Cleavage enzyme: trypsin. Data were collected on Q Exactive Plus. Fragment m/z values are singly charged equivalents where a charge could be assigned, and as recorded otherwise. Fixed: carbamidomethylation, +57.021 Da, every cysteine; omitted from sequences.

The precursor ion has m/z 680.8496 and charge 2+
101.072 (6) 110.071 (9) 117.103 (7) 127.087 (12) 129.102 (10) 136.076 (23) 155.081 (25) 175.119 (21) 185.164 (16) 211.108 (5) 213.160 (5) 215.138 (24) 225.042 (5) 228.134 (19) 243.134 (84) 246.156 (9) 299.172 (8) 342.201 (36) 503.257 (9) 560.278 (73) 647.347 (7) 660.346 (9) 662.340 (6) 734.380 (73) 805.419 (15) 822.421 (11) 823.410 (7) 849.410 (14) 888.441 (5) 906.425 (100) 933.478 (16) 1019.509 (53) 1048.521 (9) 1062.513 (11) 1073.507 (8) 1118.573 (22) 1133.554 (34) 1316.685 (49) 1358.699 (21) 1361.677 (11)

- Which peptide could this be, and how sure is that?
  VQAEQAPADYIR
Conf.: 99%

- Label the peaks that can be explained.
  Q immonium 101.072, Y immonium 136.076, y1 175.119, b2-NH3 211.108, b2 228.134, b3 299.172, y6 734.380, y7 805.419, y8 933.478, y9 1062.513, y10 1133.554

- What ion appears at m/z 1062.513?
  The peak at m/z 1062.513 belongs to y9, i.e. the last 9 residues (EQAPADYIR), charge 1+.

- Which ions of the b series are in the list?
  b2 and b3.